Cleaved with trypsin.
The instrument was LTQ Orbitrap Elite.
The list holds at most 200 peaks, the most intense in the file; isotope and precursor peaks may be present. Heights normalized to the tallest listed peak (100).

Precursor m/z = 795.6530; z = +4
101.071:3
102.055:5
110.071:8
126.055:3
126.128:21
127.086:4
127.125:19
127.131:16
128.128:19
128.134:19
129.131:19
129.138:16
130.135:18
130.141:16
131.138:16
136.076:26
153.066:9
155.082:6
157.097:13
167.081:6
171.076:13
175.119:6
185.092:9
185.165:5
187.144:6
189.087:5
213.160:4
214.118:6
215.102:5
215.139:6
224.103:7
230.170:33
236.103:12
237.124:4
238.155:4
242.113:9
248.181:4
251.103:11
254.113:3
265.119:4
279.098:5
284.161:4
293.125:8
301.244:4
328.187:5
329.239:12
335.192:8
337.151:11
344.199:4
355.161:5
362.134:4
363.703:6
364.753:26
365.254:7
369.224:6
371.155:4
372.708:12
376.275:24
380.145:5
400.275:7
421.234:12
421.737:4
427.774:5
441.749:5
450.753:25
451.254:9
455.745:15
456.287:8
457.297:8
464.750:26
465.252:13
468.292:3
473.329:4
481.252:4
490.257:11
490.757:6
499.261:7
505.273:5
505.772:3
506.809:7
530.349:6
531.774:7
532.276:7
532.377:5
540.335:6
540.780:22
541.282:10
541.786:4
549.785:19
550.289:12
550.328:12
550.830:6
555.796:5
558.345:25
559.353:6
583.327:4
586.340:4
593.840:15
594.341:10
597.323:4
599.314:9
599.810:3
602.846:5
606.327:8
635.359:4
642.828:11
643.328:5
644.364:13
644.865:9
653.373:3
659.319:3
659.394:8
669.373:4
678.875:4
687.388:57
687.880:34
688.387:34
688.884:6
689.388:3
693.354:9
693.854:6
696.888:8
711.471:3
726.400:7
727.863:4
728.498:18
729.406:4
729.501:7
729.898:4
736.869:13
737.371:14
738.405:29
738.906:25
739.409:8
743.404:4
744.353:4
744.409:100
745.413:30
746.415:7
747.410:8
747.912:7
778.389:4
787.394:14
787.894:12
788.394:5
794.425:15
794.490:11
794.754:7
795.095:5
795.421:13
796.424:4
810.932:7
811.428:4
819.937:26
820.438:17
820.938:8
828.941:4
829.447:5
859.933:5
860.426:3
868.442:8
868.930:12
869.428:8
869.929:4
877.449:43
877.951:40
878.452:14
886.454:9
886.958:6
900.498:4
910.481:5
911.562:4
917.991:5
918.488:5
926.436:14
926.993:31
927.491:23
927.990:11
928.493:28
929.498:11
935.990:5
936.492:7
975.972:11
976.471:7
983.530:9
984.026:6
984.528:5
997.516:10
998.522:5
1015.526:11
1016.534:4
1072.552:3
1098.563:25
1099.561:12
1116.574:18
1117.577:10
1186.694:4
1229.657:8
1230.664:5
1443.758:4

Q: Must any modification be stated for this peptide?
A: Yes. Reportable: a TMT 6/10/11-plex tag on the N-terminus, phosphorylation on S23 and a TMT 6/10/11-plex tag on K27.

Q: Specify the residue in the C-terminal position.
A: Lysine (K)

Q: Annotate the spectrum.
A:
y1+ +K(tmt)	376.275
y2+ +R	532.377
y4+ +PV	728.498
y4++	364.753
y7++ +GGS(ph)	505.273
y8++ +T	555.796
y9++ +S	599.314
y10++ +S	642.828
y11++ +T	693.354
y12++ +S	736.869
y13++ +T	787.394
y14++ +Y	868.930
y15++ +D	926.436
y16++ +V	975.972
b1+ +(tmt)-V	329.239
b2+ +A	400.275
b3+ +G	457.297
b4+ +T	558.345
b5+ +E	687.388
b6+ +G	744.409
b8+ +PS	928.493
b9+ +S	1015.526
b10+ +T	1116.574
b11+ +L	1229.657
b13+ +VD	1443.758
y4-NH3+	711.471
y6-H3PO4++	427.774
y7-H3PO4+	911.562
y7-H3PO4++	456.287
y8-H3PO4++	506.809
y9-H3PO4++	550.328
y10-H3PO4++	593.840
y11-H3PO4++	644.364
y12-H3PO4++	687.880
y12-H2O++	727.863
y13-H3PO4++	738.405
y13-H2O++	778.389
y14-H3PO4++	819.937
y15-H3PO4++	877.449
y17-H3PO4++	983.530
b4-H2O+	540.335
b5-H2O+	669.373
b6-H2O+	726.400
b8-H2O+	910.481
b9-H2O+	997.516
b10-H2O+	1098.563
a1+	301.244
a4+	530.349
a5+	659.394
a8+	900.498
int(GP-CO)	127.086
int(GP)	155.082
int(PS-CO)	157.097
int(PS-H2O)	167.081
int(ST-H2O)	171.076
int(PS)	185.092
int(LV-CO)	185.165
int(TL-CO)	187.144
int(ST)	189.087
int(LV)	213.160
int(VD)	215.102
int(TL)	215.139
int(GPS-H2O)	224.103
int(YT-CO)	237.124
int(GPS)	242.113
int(DY-CO)	251.103
int(YT)	265.119
int(DY)	279.098
int(LVD)	328.187
int(DYT-H2O)	362.134
int(EGPS)	371.155
int(DYT)	380.145
imm. E	102.055
imm. Y	136.076
intact tag	230.170
reporter	126.128
reporter	127.125
reporter	127.131
reporter	128.128
reporter	128.134
reporter	129.131
reporter	129.138
reporter	130.135
reporter	130.141
reporter	131.138
y4++ isotope	365.254
y7++ isotope	505.772
y9-H3PO4++ isotope	550.830
b4+ isotope	559.353
y10-H3PO4++ isotope	594.341
y10++ isotope	643.328
y11-H3PO4++ isotope	644.865
y12-H3PO4++ isotope	688.387
y12-H3PO4++ 2nd isotope	688.884
y12-H3PO4++ 3rd isotope	689.388
y11++ isotope	693.854
y4+ isotope	729.501
y12++ isotope	737.371
y13-H3PO4++ isotope	738.906
y13-H3PO4++ 2nd isotope	739.409
b6+ isotope	745.413
b6+ 2nd isotope	746.415
y13++ isotope	787.894
y13++ 2nd isotope	788.394
y14-H3PO4++ isotope	820.438
y14-H3PO4++ 2nd isotope	820.938
y14++ isotope	869.428
y14++ 2nd isotope	869.929
y15-H3PO4++ isotope	877.951
y15-H3PO4++ 2nd isotope	878.452
b8+ isotope	929.498
y16++ isotope	976.471
y17-H3PO4++ isotope	984.026
y17-H3PO4++ 2nd isotope	984.528
b9-H2O+ isotope	998.522
b9+ isotope	1016.534
b10-H2O+ isotope	1099.561
b10+ isotope	1117.577
b11+ isotope	1230.664

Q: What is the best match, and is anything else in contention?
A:
  (tmt)-VAGTEGPSSTLVDYTSTSSTGGS(ph)PVRK(tmt)	99%

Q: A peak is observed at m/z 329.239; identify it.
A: It is b1+ at m/z 329.239: the first residue (V), charge 1+.

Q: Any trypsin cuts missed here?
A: 1, namely after R26.